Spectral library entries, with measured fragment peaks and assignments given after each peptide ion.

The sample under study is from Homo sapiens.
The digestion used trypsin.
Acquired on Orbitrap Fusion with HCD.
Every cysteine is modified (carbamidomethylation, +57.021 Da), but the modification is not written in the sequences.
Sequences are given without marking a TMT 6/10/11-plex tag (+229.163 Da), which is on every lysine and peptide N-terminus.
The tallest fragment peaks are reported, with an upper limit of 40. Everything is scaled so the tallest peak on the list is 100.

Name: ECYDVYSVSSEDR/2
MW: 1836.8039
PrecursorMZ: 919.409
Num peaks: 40
136.076 25 Imm-Y
158.092 14 y1-NH3
175.119 100 y1
188.159 7
226.256 19
226.288 16
230.170 72 intact tag
248.180 12
273.119 11 y2-NH3
290.146 35 y2
331.217 25 a1
359.210 39 b1
376.276 10
419.190 8 y3
439.127 9 int. CYD
491.247 14 a2
506.223 9 y4
519.243 22 b2
593.253 11 y5
654.312 10 a3
682.307 10 b3
779.349 12 y7
797.334 98 b4
896.401 45 b5
910.400 15 p-H2O(2+)
942.420 17 y8
1031.469 7 a6
1041.480 52 y9
1059.469 23 b6
1128.480 14 b7-H2O
1146.502 23 b7
1156.512 10 y10
1157.481 9
1319.573 12 y11
1479.599 18 y12
1608.660 8
1663.683 13 b12
1679.677 10
1680.696 35
1684.667 12
Match confidence: 99%

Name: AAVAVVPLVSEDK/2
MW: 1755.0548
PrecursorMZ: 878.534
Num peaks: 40
183.148 4 int. PL-CO
188.159 4
211.144 9 int. PL
226.271 14
230.170 65 intact tag
273.212 15 a1
301.206 30 b1
310.211 7 int. VPL
341.218 4 int. AVAV
344.249 12 a2
372.243 55 b2
376.275 51 y1
443.318 12 a3
470.314 4
471.312 52 b3
491.302 15 y2
542.348 100 b4
613.421 10 a5
620.347 9 y3
640.420 5
641.417 84 b5
707.374 23 y4
712.489 5 a6
713.411 16
740.485 54 b6
798.500 5
806.444 13 y5
826.496 11
919.530 5 y6
939.569 10
950.624 4 b8
998.570 4 y7-H2O
1016.580 88 y7
1115.647 21 y8
1214.729 9
1285.750 13 y10
1384.812 5 y11
1455.847 4 y12
1598.957 7
1600.941 5
Match confidence: 99%

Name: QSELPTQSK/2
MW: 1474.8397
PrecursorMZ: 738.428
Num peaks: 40
173.149 11
175.119 12
175.156 7
186.153 7
188.159 10
226.270 16
230.170 100 intact tag
273.212 6
301.205 8
304.161 6
330.231 21 a1
358.228 45 b1
376.275 25 y1
445.258 14 b2
463.309 19 y2
473.327 19
546.306 18 a3
574.301 81 b3
591.370 11 y3
632.339 6
644.354 11
659.395 19 a4
687.386 54 b4
692.414 9 y4
729.404 10
729.901 13 p-NH3(2+)
789.465 83 y5
832.441 7
889.401 10
902.548 18 y6
1002.488 7
1013.554 7 b7
1100.592 6 b8
1118.616 22 y8
1246.673 9
1300.690 6
1301.683 11
1317.692 19
1318.701 47
1321.716 34
Match confidence: 99%

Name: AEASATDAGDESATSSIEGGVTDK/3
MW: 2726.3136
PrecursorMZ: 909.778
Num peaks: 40
173.056 15 int. GD
175.119 18
216.061 23
217.082 15 int. TD
226.265 35
230.170 63 intact tag
244.093 14 int. DAG
245.076 19 int. DE
287.098 14
371.699 20
376.275 100 y1
429.213 23
438.217 26
473.737 34
491.300 33 y2
501.284 22 b3
550.754 15
588.317 28 b4
592.348 90 y3
658.793 14
659.359 54 b5
691.418 19 y4
748.441 38 y5
760.403 45 b6
805.462 85 y6
875.430 97 b7
916.497 14 y7-H2O
934.504 90 y7
946.465 61 b8
982.443 33
1003.488 32 b9
1047.586 17 y8
1118.511 56 b10
1134.617 23 y9
1145.496 15
1221.650 14 y10
1247.552 37 b11
1334.582 18 b12
1346.569 15
1347.577 16
Match confidence: 99%